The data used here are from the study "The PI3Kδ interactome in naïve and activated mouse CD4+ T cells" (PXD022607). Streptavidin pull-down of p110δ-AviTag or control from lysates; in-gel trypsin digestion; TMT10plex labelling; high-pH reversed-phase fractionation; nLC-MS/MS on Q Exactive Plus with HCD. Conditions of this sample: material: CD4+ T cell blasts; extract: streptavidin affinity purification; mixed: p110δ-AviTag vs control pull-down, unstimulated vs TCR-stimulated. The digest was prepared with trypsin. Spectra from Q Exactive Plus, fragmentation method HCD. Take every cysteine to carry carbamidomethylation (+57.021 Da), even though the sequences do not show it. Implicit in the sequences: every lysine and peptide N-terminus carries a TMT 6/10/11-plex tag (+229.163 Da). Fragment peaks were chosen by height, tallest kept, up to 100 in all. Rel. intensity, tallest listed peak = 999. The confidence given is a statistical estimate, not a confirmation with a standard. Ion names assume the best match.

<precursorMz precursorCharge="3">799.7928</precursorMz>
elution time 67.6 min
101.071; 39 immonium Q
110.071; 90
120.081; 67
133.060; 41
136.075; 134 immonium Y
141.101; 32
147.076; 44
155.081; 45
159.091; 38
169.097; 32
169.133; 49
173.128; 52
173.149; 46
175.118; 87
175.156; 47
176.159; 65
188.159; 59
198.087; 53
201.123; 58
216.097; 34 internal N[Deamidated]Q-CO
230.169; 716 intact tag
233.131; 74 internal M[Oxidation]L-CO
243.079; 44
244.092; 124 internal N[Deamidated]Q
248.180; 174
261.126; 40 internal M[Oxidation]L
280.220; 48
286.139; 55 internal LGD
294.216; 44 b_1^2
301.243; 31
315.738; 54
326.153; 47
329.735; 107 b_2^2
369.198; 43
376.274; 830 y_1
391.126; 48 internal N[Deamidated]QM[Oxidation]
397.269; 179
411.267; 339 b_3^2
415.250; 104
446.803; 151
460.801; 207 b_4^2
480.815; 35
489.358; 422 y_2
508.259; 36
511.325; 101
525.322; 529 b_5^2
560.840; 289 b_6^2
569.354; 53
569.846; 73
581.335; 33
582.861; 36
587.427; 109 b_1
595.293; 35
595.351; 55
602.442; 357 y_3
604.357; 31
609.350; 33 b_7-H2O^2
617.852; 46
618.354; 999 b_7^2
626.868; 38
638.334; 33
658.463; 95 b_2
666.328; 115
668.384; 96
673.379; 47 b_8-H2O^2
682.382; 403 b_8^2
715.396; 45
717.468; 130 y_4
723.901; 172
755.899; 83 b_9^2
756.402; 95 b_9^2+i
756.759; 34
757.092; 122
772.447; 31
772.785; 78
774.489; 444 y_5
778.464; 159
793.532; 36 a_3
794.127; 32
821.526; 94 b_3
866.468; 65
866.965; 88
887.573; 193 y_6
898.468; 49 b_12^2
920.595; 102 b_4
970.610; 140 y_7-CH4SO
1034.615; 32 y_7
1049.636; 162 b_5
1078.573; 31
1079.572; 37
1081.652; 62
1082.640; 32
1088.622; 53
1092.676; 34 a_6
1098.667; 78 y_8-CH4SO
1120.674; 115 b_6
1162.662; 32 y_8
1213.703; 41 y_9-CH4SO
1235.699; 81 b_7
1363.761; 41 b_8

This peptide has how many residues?
Number of residues: 15.

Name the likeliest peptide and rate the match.
1. KAYVEAN[Deamidated]QM[Oxidation]LGDLIK (secure, 99%)

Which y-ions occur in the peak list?
y1, y2, y3, y4, y5, y6, y7 and y8.

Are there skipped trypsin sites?
Cleavage did not occur after K1; the total is 1.